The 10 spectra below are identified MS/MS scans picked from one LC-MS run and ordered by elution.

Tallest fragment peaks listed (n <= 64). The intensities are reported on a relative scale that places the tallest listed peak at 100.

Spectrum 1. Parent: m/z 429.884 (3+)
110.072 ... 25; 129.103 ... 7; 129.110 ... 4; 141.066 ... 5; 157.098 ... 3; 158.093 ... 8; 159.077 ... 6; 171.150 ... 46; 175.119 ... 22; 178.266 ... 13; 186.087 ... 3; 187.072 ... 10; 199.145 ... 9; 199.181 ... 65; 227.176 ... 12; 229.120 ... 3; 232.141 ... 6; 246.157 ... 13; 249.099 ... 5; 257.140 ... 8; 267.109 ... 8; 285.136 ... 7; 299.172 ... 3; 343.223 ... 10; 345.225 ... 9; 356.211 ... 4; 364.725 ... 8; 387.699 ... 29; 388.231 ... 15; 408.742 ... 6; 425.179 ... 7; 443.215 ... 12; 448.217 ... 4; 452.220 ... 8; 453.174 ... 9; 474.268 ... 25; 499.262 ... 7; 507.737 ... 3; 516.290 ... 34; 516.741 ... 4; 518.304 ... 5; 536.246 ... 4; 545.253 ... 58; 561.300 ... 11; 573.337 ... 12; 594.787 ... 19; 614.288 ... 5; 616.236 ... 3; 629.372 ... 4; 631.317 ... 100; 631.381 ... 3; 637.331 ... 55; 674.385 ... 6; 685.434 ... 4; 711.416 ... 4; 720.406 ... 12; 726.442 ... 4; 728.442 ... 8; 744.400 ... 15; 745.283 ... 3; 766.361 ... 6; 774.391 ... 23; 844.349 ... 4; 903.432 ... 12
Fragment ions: 545.253 y9 2+ | 637.331 y5 | 171.150 a2 | 387.699 y6 2+ | 110.072 imm H | 474.268 y4 | 774.391 y6 | 175.119 y1 | 594.787 y10 2+ | 246.157 y2 | 443.215 y7-H2O 2+ | 903.432 y7 | 187.072 int(GE) | 345.225 y3 | 453.174 int(GEEH) | 199.145 b2 | 158.093 y1-NH3 | 452.220 y7 2+ | 267.109 int(EH) | 129.103 int(VG-CO) | 159.077 int(GE-CO) | 249.099 int(EH-H2O) | 536.246 y9-H2O 2+ | 516.741 y8 2+ | 507.737 y8-H2O 2+ | 157.098 int(VG) | 229.120 int(EV)
Candidate peptides:
1. VVGEEHYEVAR	99%

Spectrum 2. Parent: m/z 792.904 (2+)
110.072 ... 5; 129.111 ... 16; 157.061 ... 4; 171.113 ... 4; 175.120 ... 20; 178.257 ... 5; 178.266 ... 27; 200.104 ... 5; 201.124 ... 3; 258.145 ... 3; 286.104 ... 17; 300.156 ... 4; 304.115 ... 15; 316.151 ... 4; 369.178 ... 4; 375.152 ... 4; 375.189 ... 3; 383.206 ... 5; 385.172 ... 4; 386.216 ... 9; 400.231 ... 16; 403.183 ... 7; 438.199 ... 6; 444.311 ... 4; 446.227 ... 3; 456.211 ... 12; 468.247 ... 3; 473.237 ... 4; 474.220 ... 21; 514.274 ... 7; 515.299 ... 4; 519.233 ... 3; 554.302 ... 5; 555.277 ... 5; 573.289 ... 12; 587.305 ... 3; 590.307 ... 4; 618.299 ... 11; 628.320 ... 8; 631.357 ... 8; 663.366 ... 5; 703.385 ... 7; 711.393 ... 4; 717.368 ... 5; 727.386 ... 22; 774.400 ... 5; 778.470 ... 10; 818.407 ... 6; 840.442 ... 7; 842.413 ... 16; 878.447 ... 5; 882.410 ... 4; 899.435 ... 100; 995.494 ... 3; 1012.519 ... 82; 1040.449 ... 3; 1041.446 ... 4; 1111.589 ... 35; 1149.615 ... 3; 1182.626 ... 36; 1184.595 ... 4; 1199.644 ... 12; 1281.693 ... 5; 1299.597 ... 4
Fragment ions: 899.435 y8 | 1012.519 y9 | 1182.626 y11 | 1111.589 y10 | 727.386 y6 | 474.220 b5 | 175.120 y1 | 286.104 b3-H2O | 842.413 y7 | 400.231 y3 | 304.115 b3 | 573.289 b6 | 456.211 b5-H2O | 628.320 y5 | 403.183 b4 | 514.274 y4 | 383.206 y3-NH3 | 555.277 b6-H2O | 1281.693 y12 | 300.156 int(Q(+0.98)VA) | 157.061 b2-H2O | 171.113 int(VA) | 316.151 int(SQ(+0.98)V) | 882.410 y8-NH3 | 385.172 b4-H2O | 446.227 a5 | 375.189 a4 | 995.494 y9-NH3
Candidate peptides:
1. SSQ(+0.98)VAVLGDVNNPQR	99%

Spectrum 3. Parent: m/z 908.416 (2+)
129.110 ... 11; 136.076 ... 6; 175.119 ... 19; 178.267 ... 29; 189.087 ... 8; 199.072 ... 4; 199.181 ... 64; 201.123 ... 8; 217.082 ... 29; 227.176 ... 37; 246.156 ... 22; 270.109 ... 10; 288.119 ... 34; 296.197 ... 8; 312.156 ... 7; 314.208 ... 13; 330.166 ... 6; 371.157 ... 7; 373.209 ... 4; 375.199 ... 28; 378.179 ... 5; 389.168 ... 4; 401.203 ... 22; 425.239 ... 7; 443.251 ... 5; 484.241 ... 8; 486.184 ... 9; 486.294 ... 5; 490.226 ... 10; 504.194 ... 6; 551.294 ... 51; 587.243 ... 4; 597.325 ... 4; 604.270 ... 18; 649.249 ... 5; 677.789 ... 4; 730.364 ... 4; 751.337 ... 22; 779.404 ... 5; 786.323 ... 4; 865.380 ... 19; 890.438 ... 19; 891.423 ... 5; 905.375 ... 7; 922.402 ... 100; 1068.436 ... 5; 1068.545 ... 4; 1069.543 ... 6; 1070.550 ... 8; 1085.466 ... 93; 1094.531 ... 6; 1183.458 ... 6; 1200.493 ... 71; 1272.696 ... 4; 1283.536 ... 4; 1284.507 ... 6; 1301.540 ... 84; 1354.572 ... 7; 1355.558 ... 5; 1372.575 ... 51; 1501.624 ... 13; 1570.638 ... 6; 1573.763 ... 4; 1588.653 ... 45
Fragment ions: 922.402 y8 | 1085.466 y9 | 1301.540 y11 | 1200.493 y10 | 199.181 a2 | 1372.575 y12 | 1588.653 y14 | 227.176 b2 | 288.119 int(SEA) | 217.082 int(SE) | 375.199 y3 | 751.337 y6 | 246.156 y2 | 401.203 int(LSEA) | 175.119 y1 | 865.380 y7 | 604.270 y5 | 314.208 b3 | 1501.624 y13 | 270.109 int(SEA-H2O) | 490.226 y4 | 201.123 int(LS) | 296.197 b3-H2O | 189.087 int(SE-CO) | 1354.572 y12-H2O | 312.156 int(LSE-H2O) | 425.239 b4-H2O | 905.375 y8-NH3 | 330.166 int(LSE) | 136.076 imm Y | 1284.507 y11-NH3 | 1183.458 y10-NH3 | 1570.638 y14-H2O | 1068.436 y9-NH3 | 1355.558 y12-NH3 | 443.251 b4 | 677.789 y12-H2O 2+ | 730.364 b7 | 389.168 int(SEAT) | 1283.536 y11-H2O | 199.072 int(SE-H2O) | 786.323 y14-NH3 2+ | 597.325 b6-H2O | 587.243 y5-NH3
Candidate peptides:
1. ILSEATDYGNFNDEAR at M+1	99%

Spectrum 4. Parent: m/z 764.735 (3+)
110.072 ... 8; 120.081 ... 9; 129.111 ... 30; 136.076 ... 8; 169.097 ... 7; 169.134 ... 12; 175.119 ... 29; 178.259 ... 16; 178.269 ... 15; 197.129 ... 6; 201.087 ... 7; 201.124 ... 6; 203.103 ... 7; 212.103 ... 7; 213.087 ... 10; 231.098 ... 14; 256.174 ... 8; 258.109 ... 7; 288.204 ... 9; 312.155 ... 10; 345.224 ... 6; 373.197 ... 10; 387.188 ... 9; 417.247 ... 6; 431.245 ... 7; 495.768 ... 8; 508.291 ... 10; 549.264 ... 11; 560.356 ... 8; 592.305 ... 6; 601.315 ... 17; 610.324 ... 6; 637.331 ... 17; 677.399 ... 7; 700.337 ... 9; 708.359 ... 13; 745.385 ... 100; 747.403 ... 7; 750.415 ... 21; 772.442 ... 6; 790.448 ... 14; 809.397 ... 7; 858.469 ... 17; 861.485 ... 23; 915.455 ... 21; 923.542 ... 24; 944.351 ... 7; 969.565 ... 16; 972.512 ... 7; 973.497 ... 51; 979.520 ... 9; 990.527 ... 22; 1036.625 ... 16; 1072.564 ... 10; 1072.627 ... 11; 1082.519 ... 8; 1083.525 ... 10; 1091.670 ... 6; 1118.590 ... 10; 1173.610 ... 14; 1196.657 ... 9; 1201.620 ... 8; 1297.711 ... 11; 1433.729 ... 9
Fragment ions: 745.385 y7 | 973.497 y9 | 175.119 y1 | 861.485 b8 | 990.527 b9 | 601.315 b11-H2O 2+ | 858.469 y8 | 231.098 int(TE) | 790.448 b7 | 1173.610 y11 | 708.359 b13-H2O 2+ | 169.134 int(PV-CO) | 549.264 y5 | 1072.564 y10 | 213.087 int(TE-H2O) | 1118.590 b10 | 373.197 y7 2+ | 1433.729 b13 | 1201.620 b11-H2O | 495.768 b9 2+ | 110.072 imm H | 560.356 b5 | 431.245 b8 2+ | 201.087 int(EA) | 258.109 int(EQ) | 203.103 int(TE-CO) | 197.129 int(PV) | 772.442 b7-H2O | 610.324 b11 2+ | 201.124 int(VT)
Candidate peptides:
1. HPIIVTEAEQTVDIPVASTDR at M+1	99%

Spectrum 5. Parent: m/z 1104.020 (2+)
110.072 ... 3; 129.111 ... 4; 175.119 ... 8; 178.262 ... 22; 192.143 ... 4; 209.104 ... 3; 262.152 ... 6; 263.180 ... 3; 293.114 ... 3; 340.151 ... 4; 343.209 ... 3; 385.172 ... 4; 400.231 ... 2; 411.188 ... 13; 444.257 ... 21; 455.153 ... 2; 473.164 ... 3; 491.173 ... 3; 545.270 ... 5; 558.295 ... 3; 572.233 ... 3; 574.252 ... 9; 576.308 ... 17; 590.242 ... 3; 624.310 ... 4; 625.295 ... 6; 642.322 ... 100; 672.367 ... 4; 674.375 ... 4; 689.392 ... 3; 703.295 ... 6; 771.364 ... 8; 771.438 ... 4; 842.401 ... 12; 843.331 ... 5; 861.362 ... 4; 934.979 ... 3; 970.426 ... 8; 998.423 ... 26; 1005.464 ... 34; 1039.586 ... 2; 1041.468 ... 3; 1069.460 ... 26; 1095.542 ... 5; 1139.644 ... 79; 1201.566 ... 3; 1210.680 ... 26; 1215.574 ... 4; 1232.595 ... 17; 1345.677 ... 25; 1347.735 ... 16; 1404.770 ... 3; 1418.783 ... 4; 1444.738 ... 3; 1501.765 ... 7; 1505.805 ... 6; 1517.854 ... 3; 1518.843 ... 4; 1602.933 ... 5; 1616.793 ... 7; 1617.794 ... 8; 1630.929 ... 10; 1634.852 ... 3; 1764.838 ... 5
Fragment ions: 642.322 y6 | 1005.464 y9 | 1345.677 y12 | 1232.595 y11 | 842.401 y8 | 771.364 y7 | 1617.794 y15 iso1 | 175.119 y1 | 1616.793 y15 | 1501.765 y14 | 262.152 y2 | 625.295 y6-NH3 | 545.270 y5 | 861.362 b10 | 1215.574 y11-NH3 | 624.310 y6-H2O | 572.233 b7-H2O | 590.242 b7 | 1201.566 b13 | 1444.738 y13 | 491.173 b6 | 473.164 b6-H2O
Candidate peptides:
1. GSSSGDVDGVLQVYAEPPGESR at M+1	99%

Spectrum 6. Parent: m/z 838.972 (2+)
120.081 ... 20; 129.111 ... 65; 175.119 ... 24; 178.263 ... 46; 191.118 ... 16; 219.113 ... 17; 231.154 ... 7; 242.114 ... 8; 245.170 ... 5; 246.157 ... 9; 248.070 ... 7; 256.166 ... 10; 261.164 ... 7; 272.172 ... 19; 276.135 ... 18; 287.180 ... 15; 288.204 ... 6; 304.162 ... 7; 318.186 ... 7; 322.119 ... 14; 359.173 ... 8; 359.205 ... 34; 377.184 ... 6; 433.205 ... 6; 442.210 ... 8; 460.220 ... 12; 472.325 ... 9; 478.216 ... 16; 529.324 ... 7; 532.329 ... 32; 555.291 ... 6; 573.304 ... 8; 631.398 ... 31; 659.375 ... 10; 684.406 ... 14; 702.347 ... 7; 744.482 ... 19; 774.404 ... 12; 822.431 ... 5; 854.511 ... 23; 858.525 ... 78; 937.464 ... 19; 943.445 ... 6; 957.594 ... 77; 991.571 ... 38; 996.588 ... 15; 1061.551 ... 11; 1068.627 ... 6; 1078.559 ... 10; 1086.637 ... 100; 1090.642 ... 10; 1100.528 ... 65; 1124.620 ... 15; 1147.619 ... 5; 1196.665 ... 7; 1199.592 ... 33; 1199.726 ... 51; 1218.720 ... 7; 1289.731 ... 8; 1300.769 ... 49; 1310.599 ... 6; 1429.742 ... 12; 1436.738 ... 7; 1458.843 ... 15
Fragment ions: 991.571 y9 | 175.119 y1 | 854.511 y8 | 684.406 y6 | 1090.642 y10 | 256.166 b3 | 472.325 y4 | 246.157 y2 | 1289.731 y12 | 822.431 b8
Candidate peptides:
1. ALAMAQVHGLPDLIAR at M+1	90%

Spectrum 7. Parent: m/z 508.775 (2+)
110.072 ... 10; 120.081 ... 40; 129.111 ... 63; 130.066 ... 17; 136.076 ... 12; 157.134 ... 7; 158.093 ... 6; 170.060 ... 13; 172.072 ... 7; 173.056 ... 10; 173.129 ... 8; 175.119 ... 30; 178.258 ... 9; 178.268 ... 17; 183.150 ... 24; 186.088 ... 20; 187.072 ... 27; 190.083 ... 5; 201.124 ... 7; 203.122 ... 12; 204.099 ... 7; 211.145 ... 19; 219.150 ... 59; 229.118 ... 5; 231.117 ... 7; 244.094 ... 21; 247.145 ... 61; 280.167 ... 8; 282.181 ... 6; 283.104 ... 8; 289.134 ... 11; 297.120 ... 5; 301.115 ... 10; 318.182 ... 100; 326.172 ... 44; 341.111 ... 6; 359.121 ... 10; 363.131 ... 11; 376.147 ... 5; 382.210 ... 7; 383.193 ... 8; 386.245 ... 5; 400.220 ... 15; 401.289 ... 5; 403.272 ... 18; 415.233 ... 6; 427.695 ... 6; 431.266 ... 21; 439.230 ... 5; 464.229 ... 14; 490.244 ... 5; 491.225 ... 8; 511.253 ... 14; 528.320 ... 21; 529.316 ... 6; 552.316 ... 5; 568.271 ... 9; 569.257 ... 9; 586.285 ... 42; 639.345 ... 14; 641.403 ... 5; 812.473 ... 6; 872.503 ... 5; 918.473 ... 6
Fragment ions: 318.182 b3 | 247.145 b2 | 219.150 a2 | 326.172 int(PIN(+0.98)) | 586.285 y6 | 120.081 imm F | 187.072 y2-NH3 | 183.150 int(LP-CO) | 431.266 b4 | 244.094 y3-NH3 | 528.320 b5 | 186.088 y2-H2O | 211.145 int(LP) | 403.272 a4 | 511.253 int(PIN(+0.98)GQ) | 359.121 y4-NH3 | 301.115 int(N(+0.98)GQ) | 173.056 int(N(+0.98)G) | 569.257 y6-NH3 | 383.193 int(PIN(+0.98)G) | 204.099 y2 | 201.124 int(IN(+0.98)-CO) | 282.181 int(ALP) | 641.403 b6 | 376.147 y4 | 229.118 int(IN(+0.98))
Candidate peptides:
1. FVALPIN(+0.98)GQG	95%

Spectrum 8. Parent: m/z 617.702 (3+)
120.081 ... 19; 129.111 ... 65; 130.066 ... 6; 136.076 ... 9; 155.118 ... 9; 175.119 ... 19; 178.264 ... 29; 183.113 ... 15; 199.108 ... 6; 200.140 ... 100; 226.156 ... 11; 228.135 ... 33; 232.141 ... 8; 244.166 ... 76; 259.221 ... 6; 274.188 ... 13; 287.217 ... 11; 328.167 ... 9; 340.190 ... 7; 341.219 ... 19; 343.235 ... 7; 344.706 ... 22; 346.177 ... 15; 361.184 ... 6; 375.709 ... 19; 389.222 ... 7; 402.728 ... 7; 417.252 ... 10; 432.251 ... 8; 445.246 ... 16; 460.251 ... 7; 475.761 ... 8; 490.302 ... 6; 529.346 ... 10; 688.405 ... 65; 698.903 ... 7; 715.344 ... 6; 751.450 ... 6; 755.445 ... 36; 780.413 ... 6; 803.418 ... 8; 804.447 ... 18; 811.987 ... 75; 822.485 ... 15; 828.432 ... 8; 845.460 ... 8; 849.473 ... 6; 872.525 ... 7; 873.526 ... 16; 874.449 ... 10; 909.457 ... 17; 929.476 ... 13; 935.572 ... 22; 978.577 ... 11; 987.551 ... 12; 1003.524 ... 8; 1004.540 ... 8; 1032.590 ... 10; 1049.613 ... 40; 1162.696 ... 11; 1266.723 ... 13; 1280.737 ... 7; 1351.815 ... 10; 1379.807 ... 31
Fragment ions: 200.140 a2 | 244.166 y2 | 811.987 y15 2+ | 688.405 y6 | 1049.613 b10 | 755.445 y14 2+ | 228.135 b2 | 344.706 y6 2+ | 341.219 b3 | 120.081 imm F | 445.246 int(PTFV) | 873.526 y8 iso1 | 346.177 int(PTF) | 1162.696 b11 | 226.156 y2-H2O | 978.577 b9 | 1032.590 b10-NH3 | 328.167 int(PTF-H2O) | 343.235 y3 | 698.903 y13 2+ | 872.525 y8 | 199.108 int(PT) | 490.302 y4
Candidate peptides:
1. NLLIRPEAAALPTFVPK at M+1	99%

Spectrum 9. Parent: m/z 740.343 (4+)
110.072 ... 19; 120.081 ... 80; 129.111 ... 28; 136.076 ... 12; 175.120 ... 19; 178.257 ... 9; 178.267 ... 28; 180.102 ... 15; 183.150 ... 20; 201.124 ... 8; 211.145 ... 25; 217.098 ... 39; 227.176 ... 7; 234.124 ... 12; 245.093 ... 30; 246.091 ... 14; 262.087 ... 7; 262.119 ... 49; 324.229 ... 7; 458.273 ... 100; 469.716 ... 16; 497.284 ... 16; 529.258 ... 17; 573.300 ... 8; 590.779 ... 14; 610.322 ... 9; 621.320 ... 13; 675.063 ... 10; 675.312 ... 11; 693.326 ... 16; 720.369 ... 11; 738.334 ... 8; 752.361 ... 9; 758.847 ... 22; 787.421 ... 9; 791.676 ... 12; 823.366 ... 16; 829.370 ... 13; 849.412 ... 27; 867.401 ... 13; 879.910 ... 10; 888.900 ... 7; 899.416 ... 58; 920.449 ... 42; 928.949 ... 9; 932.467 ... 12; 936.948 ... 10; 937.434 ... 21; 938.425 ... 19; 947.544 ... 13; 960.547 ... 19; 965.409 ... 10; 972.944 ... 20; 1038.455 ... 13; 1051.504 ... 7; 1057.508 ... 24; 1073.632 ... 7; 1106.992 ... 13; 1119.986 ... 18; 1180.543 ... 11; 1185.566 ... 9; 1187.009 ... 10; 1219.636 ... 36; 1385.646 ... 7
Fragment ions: 458.273 y4 | 120.081 imm F | 262.119 b2 | 920.449 y8 | 245.093 b2-NH3 | 849.412 y7 | 211.145 int(PL) | 1057.508 y9 | 758.847 y13 2+ | 937.434 y16 2+ | 972.944 y17 2+ | 183.150 int(PL-CO) | 175.120 y1 | 110.072 imm H | 529.258 y9 2+ | 823.366 y14 2+ | 693.326 y12 2+ | 1038.455 y18 2+ | 1106.992 y19 2+ | 621.320 int(PLIC(+57.02)H) | 829.370 y21 3+ | 791.676 y20 3+ | 234.124 a2 | 720.369 y6 | 879.910 y15 2+ | 1187.009 y20 2+ | 752.361 int(PLIC(+57.02)HM) | 1185.566 y10 | 573.300 y5 | 738.334 y19 3+ | 324.229 int(PLI) | 1385.646 y12 | 227.176 int(LI)
Candidate peptides:
1. FNPLIC(+57.02)HMADLEMAEQHAEFDPVSR at M+1	99%

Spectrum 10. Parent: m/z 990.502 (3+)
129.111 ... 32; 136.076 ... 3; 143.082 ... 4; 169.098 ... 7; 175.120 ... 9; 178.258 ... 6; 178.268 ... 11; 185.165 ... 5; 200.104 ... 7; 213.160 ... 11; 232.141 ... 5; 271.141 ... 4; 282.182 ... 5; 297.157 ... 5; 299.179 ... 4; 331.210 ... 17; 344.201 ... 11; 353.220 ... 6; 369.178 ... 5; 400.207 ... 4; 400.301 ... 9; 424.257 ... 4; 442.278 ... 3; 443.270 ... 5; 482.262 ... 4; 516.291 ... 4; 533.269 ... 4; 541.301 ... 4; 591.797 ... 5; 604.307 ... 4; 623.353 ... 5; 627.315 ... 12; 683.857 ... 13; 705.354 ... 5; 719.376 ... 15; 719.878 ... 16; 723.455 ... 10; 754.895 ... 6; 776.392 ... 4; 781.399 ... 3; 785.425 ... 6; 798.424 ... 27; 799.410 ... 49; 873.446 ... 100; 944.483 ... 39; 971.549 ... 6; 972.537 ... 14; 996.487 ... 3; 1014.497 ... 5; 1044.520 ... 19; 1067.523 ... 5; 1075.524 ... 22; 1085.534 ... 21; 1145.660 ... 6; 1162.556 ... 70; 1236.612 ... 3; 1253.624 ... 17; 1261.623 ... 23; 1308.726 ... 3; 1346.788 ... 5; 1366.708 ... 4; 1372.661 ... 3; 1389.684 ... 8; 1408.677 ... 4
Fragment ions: 873.446 y9 | 1162.556 y12 | 944.483 y10 | 1261.623 y13 | 1075.524 y11 | 1085.534 b11 | 1253.624 b13 | 331.210 y3 | 344.201 b3 | 213.160 b2 | 175.120 y1 | 1389.684 y14 | 169.098 int(AP) | 200.104 int(AQ) | 785.425 b8 | 353.220 int(APAL) | 705.354 y7 | 443.270 b4 | 232.141 y2 | 282.182 int(PAL) | 1014.497 b10 | 1067.523 b11-H2O | 185.165 a2 | 424.257 int(PALAA) | 776.392 y8 | 271.141 int(AAQ) | 143.082 int(AA) | 533.269 y5 | 604.307 y6 | 1366.708 b14 | 1372.661 y14-NH3 | 996.487 b10-H2O
Candidate peptides:
1. VLMVGDGINDAPALAAAQVSMAPATASDVGR at M+1	99%

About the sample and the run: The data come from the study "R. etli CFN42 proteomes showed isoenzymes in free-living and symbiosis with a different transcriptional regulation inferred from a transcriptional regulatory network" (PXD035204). The sample material stems from Rhizobium etli CFN 42. Sample details: strain: CFN42; material: free-living cells; setting: free-living culture; time: 6 h growth; medium: minimal medium with ammonium chloride and succinate. enzyme=trypsin. Mass spectrometer LTQ, fragmentation HCD.